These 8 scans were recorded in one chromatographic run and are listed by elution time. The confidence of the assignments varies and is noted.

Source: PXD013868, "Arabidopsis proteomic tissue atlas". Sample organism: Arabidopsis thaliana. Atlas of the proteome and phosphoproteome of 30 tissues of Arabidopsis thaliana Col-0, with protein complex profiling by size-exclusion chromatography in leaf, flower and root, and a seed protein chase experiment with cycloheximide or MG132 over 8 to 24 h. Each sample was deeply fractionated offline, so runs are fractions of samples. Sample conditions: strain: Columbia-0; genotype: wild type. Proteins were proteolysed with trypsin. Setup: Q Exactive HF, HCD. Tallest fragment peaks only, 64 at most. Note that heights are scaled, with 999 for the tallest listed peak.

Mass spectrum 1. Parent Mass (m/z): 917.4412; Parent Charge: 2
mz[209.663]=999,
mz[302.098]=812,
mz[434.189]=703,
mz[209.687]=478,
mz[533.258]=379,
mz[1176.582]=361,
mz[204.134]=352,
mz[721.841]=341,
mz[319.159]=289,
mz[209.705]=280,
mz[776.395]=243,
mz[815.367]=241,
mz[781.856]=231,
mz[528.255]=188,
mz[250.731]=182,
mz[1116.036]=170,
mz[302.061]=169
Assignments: 204.134 [y2 +GK] | 319.159 [y3 +D] | 434.189 [y4 +D] | 533.258 [y5 +V] | 1176.582 [y12] | 721.841 [y14²⁺ +HE] | 528.255 [b4] | 815.367 [b7 +EGT]
Possible peptides:
1) DKFHEGTSDVAIVDDGK at M+1: 99%

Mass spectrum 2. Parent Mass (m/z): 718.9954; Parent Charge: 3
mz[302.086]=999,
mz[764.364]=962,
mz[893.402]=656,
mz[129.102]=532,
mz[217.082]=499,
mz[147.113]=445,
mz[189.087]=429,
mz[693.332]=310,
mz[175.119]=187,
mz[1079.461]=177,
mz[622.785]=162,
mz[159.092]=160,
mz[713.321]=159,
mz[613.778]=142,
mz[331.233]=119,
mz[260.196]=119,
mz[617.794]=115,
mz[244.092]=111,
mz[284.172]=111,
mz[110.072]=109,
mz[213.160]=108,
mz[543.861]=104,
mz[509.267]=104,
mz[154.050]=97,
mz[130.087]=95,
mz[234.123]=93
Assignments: 147.113 [y1 +K] | 260.196 [y2 +L] | 331.233 [y3 +A] | 693.332 [y6 +SC(cam)D] | 764.364 [y7 +A] | 893.402 [y8 +E] | 1079.461 [y9 +W] | 217.082 [b2 +SE] | 129.102 [y1-H2O] | 130.087 [y1-NH3] | 622.785 [b10-NH3²⁺] | 189.087 [a2] | 244.092 [EN internal] | 159.092 [immonium W]
Possible peptides:
1) SENEKEKETWEASC(cam)DALK at M+1: 90%

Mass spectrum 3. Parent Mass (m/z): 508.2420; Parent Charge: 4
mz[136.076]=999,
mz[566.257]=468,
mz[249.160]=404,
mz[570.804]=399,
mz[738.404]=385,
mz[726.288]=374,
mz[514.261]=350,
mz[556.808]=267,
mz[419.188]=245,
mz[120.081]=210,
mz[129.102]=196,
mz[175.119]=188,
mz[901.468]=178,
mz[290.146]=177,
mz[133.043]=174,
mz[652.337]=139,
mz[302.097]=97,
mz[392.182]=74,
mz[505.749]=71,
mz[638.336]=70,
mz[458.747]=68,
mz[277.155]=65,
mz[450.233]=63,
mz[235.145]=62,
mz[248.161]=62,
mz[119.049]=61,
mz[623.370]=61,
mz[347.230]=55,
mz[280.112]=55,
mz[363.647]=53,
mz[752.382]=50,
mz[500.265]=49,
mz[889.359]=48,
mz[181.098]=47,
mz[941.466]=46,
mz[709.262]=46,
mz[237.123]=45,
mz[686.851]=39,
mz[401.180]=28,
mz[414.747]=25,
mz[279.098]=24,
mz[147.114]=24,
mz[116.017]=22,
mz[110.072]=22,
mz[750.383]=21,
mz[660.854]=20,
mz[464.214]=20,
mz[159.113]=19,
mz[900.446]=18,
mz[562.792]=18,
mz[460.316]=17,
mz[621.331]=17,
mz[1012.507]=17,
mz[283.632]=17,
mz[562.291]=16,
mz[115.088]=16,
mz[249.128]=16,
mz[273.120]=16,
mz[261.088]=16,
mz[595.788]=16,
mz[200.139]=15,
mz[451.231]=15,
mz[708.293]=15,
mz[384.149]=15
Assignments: 175.119 [y1 +R] | 290.146 [y2 +D] | 419.188 [y3 +E] | 566.257 [y4 +F] | 283.632 [y4²⁺] | 726.288 [y5 +C(cam)] | 363.647 [y5²⁺] | 889.359 [y6 +Y] | 200.139 [b2 +KA] | 450.233 [b8²⁺] | 514.261 [b9²⁺ +Q] | 570.804 [b10²⁺ +L] | 652.337 [b11²⁺ +Y] | 273.120 [y2-NH3] | 401.180 [y3-H2O] | 709.262 [y5-NH3] | 120.081 [b3-H2O²⁺] | 505.749 [b9-NH3²⁺] | 562.291 [b10-NH3²⁺] | 249.160 [LY-CO internal] | 277.155 [LY internal] | 133.043 [immonium C(cam)] | 136.076 [immonium Y] | 562.792 [b10-NH3²⁺ 13C]
Possible peptides:
1) KAGEEIRDQLYC(cam)FEDR at M+1: 99%

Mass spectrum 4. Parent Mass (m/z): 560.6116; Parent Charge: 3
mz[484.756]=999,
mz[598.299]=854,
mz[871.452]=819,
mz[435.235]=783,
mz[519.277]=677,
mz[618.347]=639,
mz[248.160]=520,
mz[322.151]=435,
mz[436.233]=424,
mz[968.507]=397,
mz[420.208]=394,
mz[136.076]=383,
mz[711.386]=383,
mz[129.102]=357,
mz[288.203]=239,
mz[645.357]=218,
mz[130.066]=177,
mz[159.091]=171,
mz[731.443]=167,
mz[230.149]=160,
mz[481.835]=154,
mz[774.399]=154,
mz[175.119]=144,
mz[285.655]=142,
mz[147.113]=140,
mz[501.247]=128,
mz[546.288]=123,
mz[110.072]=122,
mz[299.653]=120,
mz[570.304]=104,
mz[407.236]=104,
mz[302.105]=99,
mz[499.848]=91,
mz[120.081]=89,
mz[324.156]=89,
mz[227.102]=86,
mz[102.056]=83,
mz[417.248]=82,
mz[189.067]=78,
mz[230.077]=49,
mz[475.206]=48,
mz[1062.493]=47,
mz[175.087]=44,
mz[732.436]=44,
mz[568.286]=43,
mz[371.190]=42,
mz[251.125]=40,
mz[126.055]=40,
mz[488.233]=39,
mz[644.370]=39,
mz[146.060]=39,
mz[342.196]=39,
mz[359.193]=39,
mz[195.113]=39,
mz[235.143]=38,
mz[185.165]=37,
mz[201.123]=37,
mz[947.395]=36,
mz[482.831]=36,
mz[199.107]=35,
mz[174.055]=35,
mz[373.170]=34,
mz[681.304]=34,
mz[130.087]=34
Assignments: 147.113 [y1 +K] | 248.160 [y2 +T] | 420.208 [y4 +GD] | 519.277 [y5 +V] | 618.347 [y6 +V] | 568.286 [y9²⁺ +WW(diox)L] | 230.149 [b2 +TK] | 359.193 [b3 +E] | 488.233 [b4 +E] | 475.206 [b7²⁺ +GWW(diox)] | 1062.493 [b8 +L] | 129.102 [y1-H2O] | 130.087 [y1-NH3] | 371.190 [VVGD internal] | 373.170 [VGDT internal] | 102.056 [immonium E] | 159.091 [immonium W]
Possible peptides:
1) TKEEGWW(diox)LVVGDTK: 50%
2) TKEEGW(diox)WLVVGDTK: 40%
The doubt is over which residue is modified.

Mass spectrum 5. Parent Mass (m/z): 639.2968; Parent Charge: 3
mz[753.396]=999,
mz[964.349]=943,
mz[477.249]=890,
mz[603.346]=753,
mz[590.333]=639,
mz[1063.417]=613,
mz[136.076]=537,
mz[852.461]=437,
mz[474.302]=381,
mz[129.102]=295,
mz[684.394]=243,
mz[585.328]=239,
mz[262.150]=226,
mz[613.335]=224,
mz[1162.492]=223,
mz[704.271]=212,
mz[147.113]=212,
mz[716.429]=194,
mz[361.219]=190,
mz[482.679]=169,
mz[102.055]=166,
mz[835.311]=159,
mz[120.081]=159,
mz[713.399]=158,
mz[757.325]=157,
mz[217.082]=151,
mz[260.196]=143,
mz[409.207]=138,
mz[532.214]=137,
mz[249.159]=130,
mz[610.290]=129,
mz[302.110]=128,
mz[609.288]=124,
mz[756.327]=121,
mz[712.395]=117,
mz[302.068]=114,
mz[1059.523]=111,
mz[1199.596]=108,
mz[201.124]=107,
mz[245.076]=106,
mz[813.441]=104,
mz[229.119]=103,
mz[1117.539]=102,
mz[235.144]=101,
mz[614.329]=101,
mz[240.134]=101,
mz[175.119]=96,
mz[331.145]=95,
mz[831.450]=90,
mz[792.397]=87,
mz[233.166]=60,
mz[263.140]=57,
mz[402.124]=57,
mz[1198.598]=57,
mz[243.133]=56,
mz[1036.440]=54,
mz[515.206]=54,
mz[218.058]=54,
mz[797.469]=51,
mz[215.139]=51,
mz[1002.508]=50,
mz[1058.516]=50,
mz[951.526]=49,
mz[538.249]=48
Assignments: 147.113 [y1 +K] | 260.196 [y2 +L] | 477.249 [y4 +GC(cam)] | 590.333 [y5 +I] | 753.396 [y6 +Y] | 852.461 [y7 +V] | 951.526 [y8 +V] | 704.271 [b6] | 835.311 [b7 +M] | 964.349 [b8 +E] | 482.679 [b8²⁺] | 1063.417 [b9 +V] | 532.214 [b9²⁺] | 1162.492 [b10 +V] | 129.102 [y1-H2O] | 201.124 [EV-CO internal] | 217.082 [ED-CO internal] | 218.058 [GC(cam) internal] | 229.119 [EV internal] | 235.144 [VY-CO internal] | 245.076 [ED internal] | 263.140 [VY internal] | 331.145 [IGC(cam) internal] | 102.055 [immonium E] | 136.076 [immonium Y]
Possible peptides:
1) DGMREDMEVVYIGC(cam)LK at M+1: 99%

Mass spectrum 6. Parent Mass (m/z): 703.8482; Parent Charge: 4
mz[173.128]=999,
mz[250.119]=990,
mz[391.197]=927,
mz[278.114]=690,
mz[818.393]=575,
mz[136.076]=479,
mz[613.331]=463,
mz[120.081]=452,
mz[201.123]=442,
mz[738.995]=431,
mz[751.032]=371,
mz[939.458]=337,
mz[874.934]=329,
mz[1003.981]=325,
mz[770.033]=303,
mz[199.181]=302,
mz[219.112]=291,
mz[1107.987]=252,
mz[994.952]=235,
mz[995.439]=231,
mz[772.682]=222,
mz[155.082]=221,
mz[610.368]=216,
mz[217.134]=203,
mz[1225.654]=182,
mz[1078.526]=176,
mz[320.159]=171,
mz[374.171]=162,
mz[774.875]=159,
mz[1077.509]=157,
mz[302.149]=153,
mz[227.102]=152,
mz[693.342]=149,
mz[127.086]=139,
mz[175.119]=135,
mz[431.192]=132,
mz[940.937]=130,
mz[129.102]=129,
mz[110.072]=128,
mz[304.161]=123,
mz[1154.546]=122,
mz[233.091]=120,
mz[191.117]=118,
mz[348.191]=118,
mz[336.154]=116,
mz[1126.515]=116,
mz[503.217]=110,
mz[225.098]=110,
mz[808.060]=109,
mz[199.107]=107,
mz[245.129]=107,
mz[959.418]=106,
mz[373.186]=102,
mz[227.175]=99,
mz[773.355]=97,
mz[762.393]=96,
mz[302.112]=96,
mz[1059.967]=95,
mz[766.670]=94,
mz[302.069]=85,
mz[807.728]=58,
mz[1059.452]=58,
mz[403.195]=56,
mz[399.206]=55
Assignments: 175.119 [y1 +R] | 304.161 [y2 +E] | 1225.654 [y10] | 613.331 [y10²⁺] | 693.342 [y11²⁺ +C(cam)] | 774.875 [y12²⁺ +Y] | 818.393 [y13²⁺ +S] | 874.934 [y14²⁺ +I] | 939.458 [y15²⁺ +E] | 1003.981 [y16²⁺ +E] | 1077.509 [y17²⁺ +F] | 751.032 [y18³⁺ +P] | 1154.546 [y19²⁺ +G] | 770.033 [y19³⁺] | 807.728 [y20³⁺ +L] | 278.114 [b2 +NY] | 391.197 [b3 +L] | 373.186 [b3-H2O] | 374.171 [b3-NH3] | 250.119 [a2] | 127.086 [GP-CO internal] | 155.082 [GP internal] | 173.128 [IS-CO internal] | 199.181 [LL-CO internal] | 201.123 [IS internal] | 217.134 [PF-CO internal] | 227.175 [LL internal] | 245.129 [PF internal] | 302.149 [GPF internal] | 431.192 [GPFE internal] | 120.081 [immonium F] | 136.076 [immonium Y] | 808.060 [y20³⁺ 13C]
Possible peptides:
1) NYLLGPFEEISYC(cam)PPKENVKEER at M+1: 99%

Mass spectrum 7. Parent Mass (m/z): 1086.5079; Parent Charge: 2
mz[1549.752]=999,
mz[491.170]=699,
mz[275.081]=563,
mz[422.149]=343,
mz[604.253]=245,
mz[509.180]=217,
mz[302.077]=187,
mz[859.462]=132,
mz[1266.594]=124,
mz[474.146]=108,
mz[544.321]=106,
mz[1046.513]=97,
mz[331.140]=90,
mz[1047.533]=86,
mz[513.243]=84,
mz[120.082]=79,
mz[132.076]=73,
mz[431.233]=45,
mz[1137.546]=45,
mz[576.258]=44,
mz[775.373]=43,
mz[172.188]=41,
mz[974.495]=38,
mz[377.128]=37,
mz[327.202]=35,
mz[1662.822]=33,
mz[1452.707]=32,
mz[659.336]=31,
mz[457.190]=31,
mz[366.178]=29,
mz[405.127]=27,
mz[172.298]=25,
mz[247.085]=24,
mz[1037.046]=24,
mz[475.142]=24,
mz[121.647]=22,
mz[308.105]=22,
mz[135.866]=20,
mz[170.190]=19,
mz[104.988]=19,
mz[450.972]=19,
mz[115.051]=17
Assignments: 431.233 [y3 +QQR] | 544.321 [y4 +I] | 659.336 [y5 +D] | 859.462 [y7 +SI] | 974.495 [y8 +D] | 1137.546 [y9 +Y] | 1266.594 [y10 +E] | 1452.707 [y12 +SV] | 1549.752 [y13 +P] | 775.373 [y13²⁺] | 1662.822 [y14 +I] | 275.081 [b2 +NC(cam)] | 422.149 [b3 +F] | 509.180 [b4 +S] | 405.127 [b3-NH3] | 491.170 [b4-H2O] | 604.253 [b5-H2O] | 247.085 [a2] | 308.105 [C(cam)F internal] | 120.082 [immonium F]
Possible peptides:
1) NC(cam)FSIPSVEYDSIDIQQR at M+1: 99%

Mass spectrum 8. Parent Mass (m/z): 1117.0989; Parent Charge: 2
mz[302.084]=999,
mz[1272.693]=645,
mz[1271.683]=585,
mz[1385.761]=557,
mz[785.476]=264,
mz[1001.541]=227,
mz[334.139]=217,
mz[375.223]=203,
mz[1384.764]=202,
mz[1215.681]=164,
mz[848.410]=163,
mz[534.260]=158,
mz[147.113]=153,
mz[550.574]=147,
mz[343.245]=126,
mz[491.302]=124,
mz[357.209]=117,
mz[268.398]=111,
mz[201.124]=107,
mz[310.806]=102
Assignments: 147.113 [y1 +K] | 375.223 [y3 +EV] | 785.476 [y7] | 1001.541 [y9 +TD] | 1271.683 [y12 +GNV] | 1384.764 [y13 +I] | 334.139 [b3 +AFD] | 534.260 [b5 +VT] | 357.209 [y3-H2O] | 1272.693 [y12 13C] | 1385.761 [y13 13C]
Possible peptides:
1) AFDVTAEIIGNVTDSPLIEVK at M+2: 90%